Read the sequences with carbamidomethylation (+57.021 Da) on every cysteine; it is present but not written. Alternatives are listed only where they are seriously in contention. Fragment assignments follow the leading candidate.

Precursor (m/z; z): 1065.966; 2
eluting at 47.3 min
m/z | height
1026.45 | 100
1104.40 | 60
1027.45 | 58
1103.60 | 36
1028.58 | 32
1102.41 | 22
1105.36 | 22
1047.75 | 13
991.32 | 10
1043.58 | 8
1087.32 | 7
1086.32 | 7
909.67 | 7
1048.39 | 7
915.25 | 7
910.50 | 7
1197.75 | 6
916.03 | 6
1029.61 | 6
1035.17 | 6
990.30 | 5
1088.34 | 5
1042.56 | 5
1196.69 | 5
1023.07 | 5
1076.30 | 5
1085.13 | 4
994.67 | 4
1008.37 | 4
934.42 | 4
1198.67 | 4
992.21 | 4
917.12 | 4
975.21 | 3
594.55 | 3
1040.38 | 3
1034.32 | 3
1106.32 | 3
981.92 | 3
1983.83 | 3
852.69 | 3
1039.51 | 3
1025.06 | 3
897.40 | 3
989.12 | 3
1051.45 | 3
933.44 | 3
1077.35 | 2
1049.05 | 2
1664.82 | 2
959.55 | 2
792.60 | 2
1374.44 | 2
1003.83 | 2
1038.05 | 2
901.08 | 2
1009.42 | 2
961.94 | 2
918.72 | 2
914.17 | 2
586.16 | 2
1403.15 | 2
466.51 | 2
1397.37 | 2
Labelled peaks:
- y9, 1026.45
- y11 +GI, 1196.69
- b13, 1374.44
- y9-H2O, 1008.37
- b5-NH3, 586.16
- b9-NH3, 975.21
- b10-H2O, 1087.32
- y9 isotope, 1027.45
Likeliest peptide: QTVNCNSMGIPDGYQGFDK, fairly high
Modifications: only the fixed ones
Theoretical neutral mass: 2129.9146 Da
Termini: one end was not made by the enzyme

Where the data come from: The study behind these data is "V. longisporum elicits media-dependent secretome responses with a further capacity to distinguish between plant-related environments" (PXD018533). Sample source (organism): Verticillium longisporum. Sample conditions: strain: Vl43; material: culture supernatant (exoproteome); medium: simulated xylem medium; time: 4 days in test medium after 4 days pre-culture. The digestion used trypsin. Instrument: LTQ Orbitrap Velos (fragmentation by CID). Fragment tolerance: 0.5 m/z.